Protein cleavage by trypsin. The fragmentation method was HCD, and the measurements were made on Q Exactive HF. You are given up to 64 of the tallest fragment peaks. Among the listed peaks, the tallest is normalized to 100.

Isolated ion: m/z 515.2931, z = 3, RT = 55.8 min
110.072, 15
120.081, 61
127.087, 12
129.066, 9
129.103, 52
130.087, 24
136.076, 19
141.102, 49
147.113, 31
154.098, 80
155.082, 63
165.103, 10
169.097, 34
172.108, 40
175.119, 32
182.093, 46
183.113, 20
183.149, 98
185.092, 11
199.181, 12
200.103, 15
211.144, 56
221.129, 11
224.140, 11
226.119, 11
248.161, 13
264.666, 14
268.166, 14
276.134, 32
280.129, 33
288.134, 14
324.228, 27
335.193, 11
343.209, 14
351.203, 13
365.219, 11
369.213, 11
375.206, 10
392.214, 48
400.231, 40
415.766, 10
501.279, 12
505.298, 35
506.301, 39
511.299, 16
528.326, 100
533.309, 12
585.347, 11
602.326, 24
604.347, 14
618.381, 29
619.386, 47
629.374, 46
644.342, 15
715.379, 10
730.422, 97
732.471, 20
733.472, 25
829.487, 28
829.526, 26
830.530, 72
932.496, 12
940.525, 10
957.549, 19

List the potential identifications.
- APLGTFQVTTPQRK, 0.99

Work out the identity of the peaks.
528.33	y4
730.42	y6
120.08	imm. F
129.10	y1-H2O
141.10	a2
629.37	y5
169.10	b2
147.11	y1
829.49	y7
130.09	y1-NH3
957.55	y8
511.30	y4-NH3
644.34	int(PLGTFQ)
268.17	int(PLG)
264.67	y4²⁺
369.21	int(PLGT)
715.38	b7
375.21	int(FQV)
940.53	y8-NH3

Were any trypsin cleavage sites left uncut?
1, namely after R13.

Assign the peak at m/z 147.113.
m/z 147.113 = y1; the last residue (K), charge 1+.